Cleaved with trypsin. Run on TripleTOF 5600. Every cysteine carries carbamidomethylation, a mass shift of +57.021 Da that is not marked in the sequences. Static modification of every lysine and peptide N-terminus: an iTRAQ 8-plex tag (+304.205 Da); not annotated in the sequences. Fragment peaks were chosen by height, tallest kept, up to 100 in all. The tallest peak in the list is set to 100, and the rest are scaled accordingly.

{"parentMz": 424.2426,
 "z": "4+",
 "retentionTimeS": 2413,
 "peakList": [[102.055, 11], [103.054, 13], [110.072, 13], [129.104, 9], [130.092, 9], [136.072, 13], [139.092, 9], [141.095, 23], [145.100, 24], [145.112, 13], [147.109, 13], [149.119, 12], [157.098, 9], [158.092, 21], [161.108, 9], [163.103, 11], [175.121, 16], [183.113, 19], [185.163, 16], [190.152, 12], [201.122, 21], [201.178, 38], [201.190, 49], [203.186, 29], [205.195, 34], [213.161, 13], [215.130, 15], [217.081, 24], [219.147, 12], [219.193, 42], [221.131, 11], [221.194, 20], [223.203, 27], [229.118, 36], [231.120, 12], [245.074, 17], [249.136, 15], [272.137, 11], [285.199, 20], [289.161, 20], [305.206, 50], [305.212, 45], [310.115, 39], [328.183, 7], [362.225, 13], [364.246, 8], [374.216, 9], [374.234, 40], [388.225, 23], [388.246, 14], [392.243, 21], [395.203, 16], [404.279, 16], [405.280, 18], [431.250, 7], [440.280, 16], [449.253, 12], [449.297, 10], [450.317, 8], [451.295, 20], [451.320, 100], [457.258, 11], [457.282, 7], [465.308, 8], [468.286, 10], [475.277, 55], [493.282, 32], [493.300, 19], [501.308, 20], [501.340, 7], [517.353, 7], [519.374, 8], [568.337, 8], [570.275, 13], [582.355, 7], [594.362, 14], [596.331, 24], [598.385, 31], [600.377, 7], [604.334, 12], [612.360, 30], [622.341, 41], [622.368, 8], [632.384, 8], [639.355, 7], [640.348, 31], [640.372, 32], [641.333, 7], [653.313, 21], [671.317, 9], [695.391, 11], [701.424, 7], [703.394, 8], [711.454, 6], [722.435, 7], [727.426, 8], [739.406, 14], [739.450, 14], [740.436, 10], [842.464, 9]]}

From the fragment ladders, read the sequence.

The precursor at m/z 424.2426, charge 4+, has a neutral mass of 1692.941 Da.

y ladder from the C-terminus, baseline water + proton = 19.018:
y1 451.320: +432.302 = K(+304.21)
y2 598.385: +147.065 = F
y3 727.426: +129.041 = E
y4 842.464: +115.038 = D
Going from the last y ion to the whole peptide (MH+): 851.48 = a stretch of undetermined residues

b series, N-terminal end first, starting from the mass of a proton (1.007):
b1 392.243: +391.236 = S with the terminal +304.21
b2 493.300: +101.057 = T
b3 640.372: +147.072 = F

Between the cleavages of b 640.372 and y 842.464, by the precursor mass: 212.12 = a stretch of undetermined residues

Partial sequence: STF[212.12]DEFK.

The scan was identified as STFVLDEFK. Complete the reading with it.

- VL: calculated 212.152, observed 212.12
The peptide's calculated mass is 1692.955 Da.

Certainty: 99%
Assigned peaks: 451.32: y(1), 598.39: y(2), 727.43: y(3), 842.46: y(4), 392.24: b(1), 493.30: b(2), 640.37: b(3), 475.28: b(2)-18, 622.34: b(3)-18, 364.25: a(1), 612.36: a(3), 102.06: E immonium, 305.21: tag ion